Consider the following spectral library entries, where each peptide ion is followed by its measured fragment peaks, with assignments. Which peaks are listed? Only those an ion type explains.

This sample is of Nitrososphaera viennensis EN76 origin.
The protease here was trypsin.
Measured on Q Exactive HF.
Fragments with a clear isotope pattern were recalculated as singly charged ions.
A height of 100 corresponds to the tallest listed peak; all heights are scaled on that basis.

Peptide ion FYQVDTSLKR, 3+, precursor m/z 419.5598
m=101.0711;h=9 <immonium Q>
m=120.0808;h=100 <immonium F>
m=136.0756;h=69 <immonium Y>
m=175.1186;h=17 <y1>
m=200.1395;h=7 <y3-NH3++>
m=283.1439;h=32 <a2>
m=303.2138;h=6 <y2>
m=360.2050;h=8 <y6++>
m=409.7397;h=6 <y7++>
m=464.7640;h=18 <y8-H2O++>
m=503.3299;h=14 <y4>
m=604.3768;h=32 <y5>
m=719.4035;h=34 <y6>
m=818.4717;h=26 <y7>
m=929.5056;h=40 <y8-NH3>
Confidence: 99%